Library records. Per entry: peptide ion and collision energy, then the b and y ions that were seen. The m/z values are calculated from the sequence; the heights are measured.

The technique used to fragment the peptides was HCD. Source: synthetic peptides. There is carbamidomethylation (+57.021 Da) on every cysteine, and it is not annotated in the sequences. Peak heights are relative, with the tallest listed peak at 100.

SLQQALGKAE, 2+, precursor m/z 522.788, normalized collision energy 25
[148.060,32][y1] [201.123,47][b2] [219.098,36][y2] [329.182,38][b3] [347.193,16][y3] [358.701,1][y7^2+] [404.214,100][y4] [422.730,81][y8^2+]
[449.261,13][b9^2+] [457.241,21][b4] [479.272,8][y9^2+] [517.298,68][y5] [528.278,41][b5] [588.335,82][y6] [641.362,28][b6] [698.383,21][b7]
[716.394,77][y7] [826.478,18][b8] [844.452,52][y8] [897.515,27][b9]

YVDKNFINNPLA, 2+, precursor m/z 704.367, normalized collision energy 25
[203.139,5][y2] [263.139,22][b2] [300.192,100][y3] [378.166,5][b3] [414.235,16][y4] [497.753,8][b8^2+] [506.261,4][b4] [528.278,10][y5]
[554.775,75][b9^2+] [603.301,36][b10^2+] [620.304,7][b5] [641.362,6][y6] [659.843,6][b11^2+] [767.372,14][b6] [788.430,2][y7] [880.456,22][b7]
[994.499,16][b8] [1030.568,2][y9] [1108.542,65][b9] [1145.595,16][y10]

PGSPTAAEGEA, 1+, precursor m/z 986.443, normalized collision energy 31
[242.114,80][b3] [339.166,45][b4] [440.214,87][b5] [511.251,100][b6] [582.288,75][b7] [711.331,90][b8] [745.336,98][y8] [897.395,59][b10]

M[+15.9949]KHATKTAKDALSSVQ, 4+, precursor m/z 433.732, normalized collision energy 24
[147.076,100][y1] [246.145,3][y2] [276.138,6][b2] [357.192,4][b6^2+] [438.240,5][b12^3+] [443.234,2][b8^2+] [467.250,7][b13^3+] [496.261,41][b14^3+]
[529.284,8][b15^3+] [585.281,1][b5] [600.314,3][b11^2+] [656.856,9][b12^2+] [700.372,8][b13^2+] [713.376,1][b6] [743.888,61][b14^2+] [793.422,2][b15^2+]

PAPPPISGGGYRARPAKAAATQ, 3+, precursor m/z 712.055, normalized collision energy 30
[147.076,86][y1] [169.097,14][b2] [248.124,100][y2] [319.161,14][y3] [461.235,7][y5] [689.373,21][b14^2+] [773.418,36][b16^2+] [774.414,14][b9]
[837.465,43][b17^2+] [837.955,36][y17^2+] [872.984,29][b18^2+] [908.502,36][b19^2+] [944.021,50][b20^2+] [994.545,14][b21^2+]

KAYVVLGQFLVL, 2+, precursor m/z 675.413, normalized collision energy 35
[132.102,14][y1] [200.139,3][b2] [231.170,43][y2] [337.715,3][b6^2+] [363.203,5][b3] [366.226,7][b7^2+] [430.255,6][b8^2+] [462.271,16][b4]
[503.790,15][b9^2+] [561.340,27][b5] [674.424,32][b6] [731.445,10][b7] [859.504,84][b8] [1006.572,100][b9] [1119.656,40][b10]

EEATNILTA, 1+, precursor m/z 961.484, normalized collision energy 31
[191.103,13][y2] [259.092,33][b2] [330.130,33][b3] [431.177,21][b4] [545.220,47][b5] [658.304,100][b6] [771.388,28][b7]